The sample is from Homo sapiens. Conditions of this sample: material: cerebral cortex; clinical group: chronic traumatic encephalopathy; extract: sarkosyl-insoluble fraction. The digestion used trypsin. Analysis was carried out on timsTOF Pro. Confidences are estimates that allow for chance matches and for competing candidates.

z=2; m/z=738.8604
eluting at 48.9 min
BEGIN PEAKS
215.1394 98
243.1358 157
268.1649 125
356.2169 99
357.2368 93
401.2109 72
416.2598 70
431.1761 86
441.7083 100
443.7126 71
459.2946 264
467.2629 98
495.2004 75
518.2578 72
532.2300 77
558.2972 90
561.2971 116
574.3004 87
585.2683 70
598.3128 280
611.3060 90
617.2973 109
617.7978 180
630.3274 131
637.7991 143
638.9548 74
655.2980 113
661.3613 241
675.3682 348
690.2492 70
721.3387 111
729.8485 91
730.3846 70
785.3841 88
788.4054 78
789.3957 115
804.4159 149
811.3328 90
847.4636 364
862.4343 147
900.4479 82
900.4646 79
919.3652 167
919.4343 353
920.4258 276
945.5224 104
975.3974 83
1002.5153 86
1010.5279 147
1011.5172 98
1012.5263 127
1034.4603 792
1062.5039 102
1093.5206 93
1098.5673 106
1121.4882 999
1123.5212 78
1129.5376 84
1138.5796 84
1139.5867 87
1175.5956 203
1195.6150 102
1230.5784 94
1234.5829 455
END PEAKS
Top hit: ELLSN[Deamidated]DESEAAGLK (prob. 98%)
PTMs: deamidation on N5; Formula: C61H101N15O27; Backbone bonds with an ion: 7 of 13; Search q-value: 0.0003; From protein: PH and SEC7 domain-containing protein 3 (PSD3, Q9NYI0); Protein positions: 994-1007; Observed mass: 1475.706 Da; Order not fixed by the main ion series: E1-L2, S8-E9, A10-K14
Fragment annotation: 215.14 a2, 243.14 b2, 356.22 b3, 431.18 internal-LSN[Deamidated]D, 459.29 y5, 617.80 y12 2+, 655.30 b6-H2O, 675.37 y7, 729.85 parent-H2O 2+, 804.42 y8, 919.43 y9, 1034.46 y10, 1121.49 y11, 1234.58 y12